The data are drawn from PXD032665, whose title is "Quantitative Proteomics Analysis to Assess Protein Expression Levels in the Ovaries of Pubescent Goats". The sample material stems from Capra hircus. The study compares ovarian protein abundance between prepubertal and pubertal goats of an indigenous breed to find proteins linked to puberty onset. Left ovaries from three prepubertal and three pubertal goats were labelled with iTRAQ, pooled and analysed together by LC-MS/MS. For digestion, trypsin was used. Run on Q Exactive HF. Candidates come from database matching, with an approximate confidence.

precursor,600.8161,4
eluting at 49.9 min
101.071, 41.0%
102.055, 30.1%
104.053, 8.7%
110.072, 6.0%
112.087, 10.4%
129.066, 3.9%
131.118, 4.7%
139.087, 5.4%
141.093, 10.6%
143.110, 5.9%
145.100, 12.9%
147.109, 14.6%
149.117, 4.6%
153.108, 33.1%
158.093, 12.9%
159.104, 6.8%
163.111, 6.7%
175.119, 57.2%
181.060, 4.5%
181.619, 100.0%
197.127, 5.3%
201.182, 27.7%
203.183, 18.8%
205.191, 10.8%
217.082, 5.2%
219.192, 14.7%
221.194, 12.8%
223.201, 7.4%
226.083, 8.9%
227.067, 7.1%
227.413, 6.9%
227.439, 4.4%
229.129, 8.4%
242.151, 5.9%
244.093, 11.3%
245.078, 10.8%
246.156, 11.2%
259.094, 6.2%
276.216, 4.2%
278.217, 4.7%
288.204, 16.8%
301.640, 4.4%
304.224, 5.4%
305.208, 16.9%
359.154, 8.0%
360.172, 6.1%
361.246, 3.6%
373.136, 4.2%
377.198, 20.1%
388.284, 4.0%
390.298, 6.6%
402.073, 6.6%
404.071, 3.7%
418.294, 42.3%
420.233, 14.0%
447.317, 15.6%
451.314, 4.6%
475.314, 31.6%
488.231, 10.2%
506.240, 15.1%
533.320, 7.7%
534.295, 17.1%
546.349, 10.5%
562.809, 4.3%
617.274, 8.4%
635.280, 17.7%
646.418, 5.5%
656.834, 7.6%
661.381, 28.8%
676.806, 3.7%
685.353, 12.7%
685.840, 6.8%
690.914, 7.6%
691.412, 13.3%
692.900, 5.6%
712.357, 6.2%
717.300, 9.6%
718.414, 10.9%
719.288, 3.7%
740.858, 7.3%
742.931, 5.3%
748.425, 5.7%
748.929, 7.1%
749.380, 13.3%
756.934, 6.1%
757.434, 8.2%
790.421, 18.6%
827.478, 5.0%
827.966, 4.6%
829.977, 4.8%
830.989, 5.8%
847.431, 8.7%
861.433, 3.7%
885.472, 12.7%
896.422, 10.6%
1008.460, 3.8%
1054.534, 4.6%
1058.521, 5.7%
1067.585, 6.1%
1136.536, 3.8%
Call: [+304.2054]-LQDEIQNM[+57.0215]K[+304.2054]EEMAR
Confidence: 70%
Close rivals: none found
Neutral mass: 2399.235 Da
Ions assigned: Q immonium (101.071), E immonium (102.055), M immonium (104.053), R-NH3 immonium (112.087), y1-NH3 (158.093), y1 (175.119), y2-NH3 (229.129), y2 (246.156), y3-NH3 (360.172), int QDE (373.136), y3 (377.198), a1 (390.298), b1 (418.294), y4-H2O (488.231), y4 (506.240), y6^2 (534.295), b2 (546.349), y5-H2O (617.274), y5 (635.280), b3 (661.381), y8^2 (685.353), y9-NH3^2 (740.858), y9^2 (749.380), b4 (790.421), y11-H2O^2 (861.433), y6 (1067.585)